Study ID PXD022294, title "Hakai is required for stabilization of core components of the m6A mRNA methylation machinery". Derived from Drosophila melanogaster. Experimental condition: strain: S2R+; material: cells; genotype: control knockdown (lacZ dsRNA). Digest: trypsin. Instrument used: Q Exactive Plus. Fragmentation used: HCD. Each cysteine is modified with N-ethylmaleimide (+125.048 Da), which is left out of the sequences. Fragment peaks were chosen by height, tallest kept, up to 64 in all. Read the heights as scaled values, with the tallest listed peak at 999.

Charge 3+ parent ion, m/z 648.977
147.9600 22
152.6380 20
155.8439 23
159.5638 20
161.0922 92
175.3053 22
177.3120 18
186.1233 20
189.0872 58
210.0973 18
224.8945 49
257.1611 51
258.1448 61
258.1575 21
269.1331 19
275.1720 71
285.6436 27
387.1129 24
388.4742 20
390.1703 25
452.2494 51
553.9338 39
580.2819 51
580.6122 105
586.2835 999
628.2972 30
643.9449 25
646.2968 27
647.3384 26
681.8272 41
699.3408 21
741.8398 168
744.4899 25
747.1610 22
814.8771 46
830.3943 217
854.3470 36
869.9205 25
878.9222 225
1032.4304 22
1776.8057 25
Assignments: 275.17 y2, 647.34 y5, 452.25 y7^2+, 681.83 y12^2+, 830.39 y15^2+, 553.93 y15^3+, 878.92 y16^2+, 586.28 y16^3+, 189.09 b2, 257.16 y2-18, 580.28 y10-17^2+, 869.92 y16-18^2+, 161.09 a2, 258.14 a3
Peptide call: TSPPEAGESADKQKEDQK
Chance of being right: 0.90
Other possibilities: none close
Modifications: none
Molecular formula: C79H129N23O34
Theoretical neutral mass: 1943.9072 Da
Explained intensity: 69%
Cleavages seen: 6 of 17
Organism: Drosophila melanogaster
Measured neutral mass: 1943.909 Da